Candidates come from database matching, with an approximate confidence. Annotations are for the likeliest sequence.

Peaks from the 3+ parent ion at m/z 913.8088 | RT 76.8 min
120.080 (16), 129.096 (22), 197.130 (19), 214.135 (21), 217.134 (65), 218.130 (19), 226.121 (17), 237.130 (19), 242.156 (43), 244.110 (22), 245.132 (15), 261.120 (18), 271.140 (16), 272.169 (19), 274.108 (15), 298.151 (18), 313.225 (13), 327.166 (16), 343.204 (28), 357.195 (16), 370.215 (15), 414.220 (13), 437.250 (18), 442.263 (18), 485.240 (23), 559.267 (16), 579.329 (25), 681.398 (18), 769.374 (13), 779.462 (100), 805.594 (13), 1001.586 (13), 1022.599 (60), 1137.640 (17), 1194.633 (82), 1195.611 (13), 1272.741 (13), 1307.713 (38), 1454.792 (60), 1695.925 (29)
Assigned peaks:
y7	779.46
y11	1194.63
a2	217.13
y13	1454.79
y12	1307.71
y16	1695.93
y3	343.20
y5	579.33
y2	272.17
VTHV internal	437.25
F immonium	120.08
b2	245.13
Top candidate: MLAGLENVTDGAIFIGDKDVTHVAPR
Estimated confidence: very likely
Modified residues: none | Calculated mass: 2738.4061 Da | Mass error: -0.6 ppm | Intensity explained: 48% | Cleavages seen: 9 of 25 | From protein: Trehalose import ATP-binding protein SugC (Cgl2463, Q8NMV1) | Protein positions: 50-75 | Species: Corynebacterium glutamicum | Stretches of unproven order: M1-L2, A3-D10, G11-I13, G16-D19, V20-T21, H22-V23, P25-R26

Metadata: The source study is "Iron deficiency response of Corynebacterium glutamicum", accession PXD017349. The sample originates from Corynebacterium glutamicum ATCC 13032. The sample: strain: ATCC 13032; genotype: wild type; material: cells; medium: glucose minimal medium; time: late exponential phase; treatment: regular iron; dose: 36 µM iron. The peptides come from proteins digested with trypsin. The instrument was TripleTOF 6600.